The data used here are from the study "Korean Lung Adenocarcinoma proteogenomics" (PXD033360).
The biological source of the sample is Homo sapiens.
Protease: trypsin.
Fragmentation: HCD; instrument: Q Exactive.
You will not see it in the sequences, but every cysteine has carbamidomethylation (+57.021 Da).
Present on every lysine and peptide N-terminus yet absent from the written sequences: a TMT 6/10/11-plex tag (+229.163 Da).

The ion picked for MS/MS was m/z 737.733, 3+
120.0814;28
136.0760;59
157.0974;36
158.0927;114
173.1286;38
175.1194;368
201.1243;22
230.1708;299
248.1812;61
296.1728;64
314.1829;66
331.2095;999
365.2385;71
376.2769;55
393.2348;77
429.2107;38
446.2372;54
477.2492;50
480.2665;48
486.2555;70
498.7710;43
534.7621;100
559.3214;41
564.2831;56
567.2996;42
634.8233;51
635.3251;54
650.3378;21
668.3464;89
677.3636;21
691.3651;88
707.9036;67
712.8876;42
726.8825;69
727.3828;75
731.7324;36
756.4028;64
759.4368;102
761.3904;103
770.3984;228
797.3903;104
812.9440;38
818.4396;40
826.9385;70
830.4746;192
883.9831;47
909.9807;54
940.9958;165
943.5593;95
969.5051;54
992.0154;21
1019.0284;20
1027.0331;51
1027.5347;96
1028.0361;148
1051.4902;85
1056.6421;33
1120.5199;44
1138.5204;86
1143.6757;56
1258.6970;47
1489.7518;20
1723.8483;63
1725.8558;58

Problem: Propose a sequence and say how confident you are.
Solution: YSSTERDSLLASLLDGVR (confidence 0.99)

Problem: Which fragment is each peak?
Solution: imm. Y 136.08 | internal GV 157.10 | y_1-NH3 158.09 | internal SL-CO 173.13 | y_1 175.12 | internal SL 201.12 | cleaved tag 230.17 | y_3-NH3 314.18 | y_3 331.21 | a_1 365.24 | b_1 393.23 | y_4-NH3 429.21 | y_4 446.24 | b_6++ 477.25 | b_2 480.27 | b_7++ 534.76 | y_5 559.32 | b_3 567.30 | b_9++ 634.82 | b_9++ isotope 635.33 | b_4-H2O 650.34 | b_4 668.35 | b_10++ 691.37 | y_13++ 707.90 | b_11++ 726.88 | b_11++ isotope 727.38 | prec-H2O+++ 731.73 | y_7 759.44 | b_12-H2O++ 761.39 | b_12++ 770.40 | b_5 797.39 | b_13++ 826.94 | y_8 830.47 | y_17++ 909.98 | b_15++ 941.00 | y_9 943.56 | b_16++ 969.51 | b_7-NH3 1051.49 | y_10 1056.64 | b_8-NH3 1138.52 | y_11 1143.68 | y_12 1258.70

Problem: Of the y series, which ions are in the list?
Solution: y1, y3, y4, y5, y7, y8, y9, y10, y11, y12, y13 and y17.

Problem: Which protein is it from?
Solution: DnaJ homolog subfamily C member 13 (DNAJC13, O75165), residues 306 to 323.